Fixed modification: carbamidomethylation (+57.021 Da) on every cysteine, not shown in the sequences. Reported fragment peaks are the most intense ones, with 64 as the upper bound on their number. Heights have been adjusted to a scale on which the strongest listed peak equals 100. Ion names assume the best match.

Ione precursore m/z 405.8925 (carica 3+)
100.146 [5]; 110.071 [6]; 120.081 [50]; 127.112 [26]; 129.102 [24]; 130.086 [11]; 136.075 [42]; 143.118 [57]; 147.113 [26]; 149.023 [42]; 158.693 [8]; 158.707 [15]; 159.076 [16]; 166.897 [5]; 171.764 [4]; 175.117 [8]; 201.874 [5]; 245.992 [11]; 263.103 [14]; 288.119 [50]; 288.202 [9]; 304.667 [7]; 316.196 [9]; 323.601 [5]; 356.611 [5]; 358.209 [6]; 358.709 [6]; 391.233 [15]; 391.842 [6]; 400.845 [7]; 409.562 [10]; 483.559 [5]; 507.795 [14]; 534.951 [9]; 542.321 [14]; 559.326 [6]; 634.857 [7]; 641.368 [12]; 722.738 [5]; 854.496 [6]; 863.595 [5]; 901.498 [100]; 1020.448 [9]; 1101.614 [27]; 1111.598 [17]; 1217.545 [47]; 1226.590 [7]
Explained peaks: 147.113 is y1; 391.233 is y3; 559.326 is y5; 358.209 is y6^2; 901.498 is y7; 507.795 is y8^2; 1101.614 is y9; 129.102 is y1-18; 130.086 is y1-17; 120.081 is imm. F
Leading candidate: NSLWRPAPFK [0.99]
Elemental formula: C58H86N16O13; Matched intensity: 35%; Protein: E3 ubiquitin-protein ligase TRIM13 (TRIM13, O60858); Residues: 44-53; Organism: Homo sapiens

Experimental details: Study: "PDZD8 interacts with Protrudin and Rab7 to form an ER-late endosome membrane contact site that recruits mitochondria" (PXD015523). organism=Homo sapiens. Conditions of this sample: strain: HCT116; material: cells; treatment: DSP crosslinking; extract: immunoprecipitation, on-bead tryptic digest. The digestion used trypsin. Mass spectrometer used: Q Exactive Plus. The software merged each recognised isotope cluster into one peak at charge 1.